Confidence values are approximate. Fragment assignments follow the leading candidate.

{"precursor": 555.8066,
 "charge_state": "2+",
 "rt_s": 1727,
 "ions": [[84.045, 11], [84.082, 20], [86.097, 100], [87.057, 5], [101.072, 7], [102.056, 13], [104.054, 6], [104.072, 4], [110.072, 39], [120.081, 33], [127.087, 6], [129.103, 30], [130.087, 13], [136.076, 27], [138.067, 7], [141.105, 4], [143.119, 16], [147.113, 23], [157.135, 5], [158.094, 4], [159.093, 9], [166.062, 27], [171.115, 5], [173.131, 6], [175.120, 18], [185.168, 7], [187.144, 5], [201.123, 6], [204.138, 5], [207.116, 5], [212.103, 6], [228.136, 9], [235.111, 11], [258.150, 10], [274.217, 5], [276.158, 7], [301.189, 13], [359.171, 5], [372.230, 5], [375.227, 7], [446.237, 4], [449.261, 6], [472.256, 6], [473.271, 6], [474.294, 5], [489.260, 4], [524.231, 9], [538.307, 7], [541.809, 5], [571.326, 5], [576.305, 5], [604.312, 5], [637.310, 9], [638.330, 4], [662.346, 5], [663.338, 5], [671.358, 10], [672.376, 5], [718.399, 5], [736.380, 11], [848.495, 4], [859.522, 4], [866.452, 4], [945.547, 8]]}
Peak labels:
y1 +K: 147.113
y2 +E: 276.158
y3 +V: 375.227
y4 +V: 474.294
y7 +NFL: 848.495
y8 +P: 945.547
y8^2: 473.271
b1 +(fo)-H: 166.062
b4 +PNF: 524.231
b5 +L: 637.310
b6 +V: 736.380
y1-H2O: 129.103
y1-NH3: 130.087
y2-H2O: 258.150
a1: 138.067
int. PN: 212.103
int. PNF: 359.171
int. PNFL: 472.256
int. PNFLV: 571.326
imm(E-H2O): 84.045
imm(K-NH3): 84.082
imm(L/I): 86.097
imm(N): 87.057
imm(E): 102.056
imm(H): 110.072
imm(F): 120.081
Ranking: {"(fo)-HPNFLVVEK": "fairly high"}
Molecular formula: C52H79N13O14
Theoretical neutral mass: 1109.5869 Da
Matched intensity: 61%
Protein: V-type proton ATPase subunit F (ATP6V1F, Q16864)
Residues: 33-41
Organism: Homo sapiens

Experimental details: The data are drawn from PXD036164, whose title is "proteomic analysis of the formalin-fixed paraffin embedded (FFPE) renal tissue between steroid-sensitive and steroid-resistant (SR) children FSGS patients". The biological source of the sample is Homo sapiens. Experimental condition: material: kidney biopsy, formalin-fixed paraffin-embedded; clinical group: focal segmental glomerulosclerosis (children). Proteolysis: trypsin. Acquisition details: instrument Q Exactive HF, fragmentation HCD.